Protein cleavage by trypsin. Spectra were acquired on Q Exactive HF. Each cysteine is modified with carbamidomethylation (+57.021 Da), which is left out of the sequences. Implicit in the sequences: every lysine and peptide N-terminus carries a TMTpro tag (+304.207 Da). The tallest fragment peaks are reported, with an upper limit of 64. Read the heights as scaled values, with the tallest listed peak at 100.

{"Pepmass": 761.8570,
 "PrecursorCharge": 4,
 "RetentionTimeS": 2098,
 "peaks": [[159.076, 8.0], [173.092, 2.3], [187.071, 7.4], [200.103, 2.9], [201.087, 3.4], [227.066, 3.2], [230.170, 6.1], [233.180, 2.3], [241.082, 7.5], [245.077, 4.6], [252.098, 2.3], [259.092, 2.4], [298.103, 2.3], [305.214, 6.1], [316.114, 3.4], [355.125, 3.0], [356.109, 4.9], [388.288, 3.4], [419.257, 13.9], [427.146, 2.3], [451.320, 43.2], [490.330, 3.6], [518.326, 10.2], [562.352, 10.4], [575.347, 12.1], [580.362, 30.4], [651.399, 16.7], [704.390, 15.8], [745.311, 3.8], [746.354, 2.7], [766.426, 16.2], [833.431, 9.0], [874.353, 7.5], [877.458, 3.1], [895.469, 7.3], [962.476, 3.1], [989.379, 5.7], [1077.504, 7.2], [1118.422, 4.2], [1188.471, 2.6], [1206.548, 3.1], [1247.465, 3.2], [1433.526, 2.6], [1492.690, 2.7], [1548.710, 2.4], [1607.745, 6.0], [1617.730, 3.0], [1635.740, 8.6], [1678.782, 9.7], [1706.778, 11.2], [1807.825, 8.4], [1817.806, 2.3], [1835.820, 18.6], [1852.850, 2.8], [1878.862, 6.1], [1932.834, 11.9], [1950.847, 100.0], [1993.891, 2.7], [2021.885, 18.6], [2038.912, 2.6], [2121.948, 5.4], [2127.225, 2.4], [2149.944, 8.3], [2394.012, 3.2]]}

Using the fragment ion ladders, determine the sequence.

The precursor appears at m/z 761.8570 with charge 4+; its neutral mass is 3043.399 Da.

y-ion series, C-terminus onward, starting at 19.018 (water plus a proton):
y1 451.320: +432.302 = K(+304.21)
y2 580.362: +129.042 = E
y3 651.399: +71.037 = A
y4 766.426: +115.027 = D
y5 895.469: +129.043 = E
Step from the final y ion to the whole peptide (MH+): 2148.94 = residues not identified by this step

We read the b series from the N-terminus, starting from a proton (1.007):
b1 419.257: +418.250 = N with the terminal +304.21
b2 518.326: +99.069 = V
b3 575.347: +57.021 = G
b4 704.390: +129.043 = E
b5 833.431: +129.041 = E
b6 962.476: +129.045 = E
b7 1077.504: +115.028 = D
b8 1206.548: +129.044 = E
b 1548.710: +342.162 = tentatively R + W, order unknown
b 1635.740: +87.030 = S
b 1706.778: +71.038 = A
b 1835.820: +129.042 = E
b 1950.847: +115.027 = D
b 2021.885: +71.038 = A
b 2149.944: +128.059 = Q
b 2394.012: +244.068 = tentatively D + E, order unknown
Gap from the last b ion to MH+ - H2O: 632.38 = residues not identified by this step

Putting the steps together: NVGEEEDE(342.162 Da)SAEDAQEDAEK. This is not a full sequence.

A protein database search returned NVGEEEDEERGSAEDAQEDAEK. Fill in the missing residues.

ERG weighs 342.165, for the gap of 342.162.
The peptide's calculated mass is 3043.399 Da.

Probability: 99%
Interpreted peaks:
mz,ion
159.076,int SA
173.092,int AE-CO
187.071,int GE
200.103,int AQ
201.087,int AE
227.066,int ED-H2O
241.082,int EE-H2O
245.077,int ED
259.092,int EE
298.103,int GEE-H2O
305.214,tag ion
316.114,int GEE
419.257,b1
451.320,y1
490.330,a2
518.326,b2
562.352,y2-H2O
575.347,b3
580.362,y2
651.399,y3
704.390,b4
746.354,b10 2+
766.426,y4
833.431,b5
877.458,y5-H2O
895.469,y5
962.476,b6
1077.504,b7
1206.548,b8
1548.710,b11
1607.745,a12
1617.730,b12-H2O
1635.740,b12
1678.782,a13
1706.778,b13
1807.825,a14
1817.806,b14-H2O
1835.820,b14
1932.834,b15-H2O
1950.847,b15
1993.891,a16
2021.885,b16
2121.948,a17
2149.944,b17
2394.012,b19